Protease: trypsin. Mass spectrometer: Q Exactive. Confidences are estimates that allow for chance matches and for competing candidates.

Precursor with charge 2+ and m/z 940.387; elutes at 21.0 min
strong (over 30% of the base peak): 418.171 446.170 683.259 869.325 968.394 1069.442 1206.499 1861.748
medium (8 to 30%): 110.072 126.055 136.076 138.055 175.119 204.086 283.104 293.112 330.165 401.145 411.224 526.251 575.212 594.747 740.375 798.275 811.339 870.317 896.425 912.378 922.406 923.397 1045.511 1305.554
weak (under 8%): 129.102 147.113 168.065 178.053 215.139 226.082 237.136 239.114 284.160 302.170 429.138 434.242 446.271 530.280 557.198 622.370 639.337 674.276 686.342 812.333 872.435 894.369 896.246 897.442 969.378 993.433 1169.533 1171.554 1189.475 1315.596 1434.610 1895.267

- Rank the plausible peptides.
  [Gln->pyro-Glu]-QNGYEVHTVADC[Carbamidomethyl]C[Carbamidomethyl]TSR
Certainty: confident, 99%
Other possibilities: -

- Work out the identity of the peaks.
  y1 +R at 175.119 | y5 at 683.259 | y6 +D at 798.275 | y7 +A at 869.325 | y8 +V at 968.394 | y9 +T at 1069.442 | y10 +H at 1206.499 | y11 +V at 1305.554 | y12 +E at 1434.610 | b2 +[Gln->pyro-Glu]-QN at 226.082 | b3 +G at 283.104 | b4 +Y at 446.170 | b5 +E at 575.212 | b6 +V at 674.276 | b7 +H at 811.339 | b8 +T at 912.378 | y10-NH3 at 1189.475 | y10-H2O^2 at 594.747 | b4-NH3 at 429.138 | b5-H2O at 557.198 | b8-H2O at 894.369 | b9-H2O at 993.433 | a4 at 418.171 | int(VH) at 237.136 | int(HT) at 239.114 | int(YE) at 293.112 | imm(H) at 110.072 | imm(Y) at 136.076

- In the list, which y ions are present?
  y1, y5, y6, y7, y8, y9, y10, y11 and y12.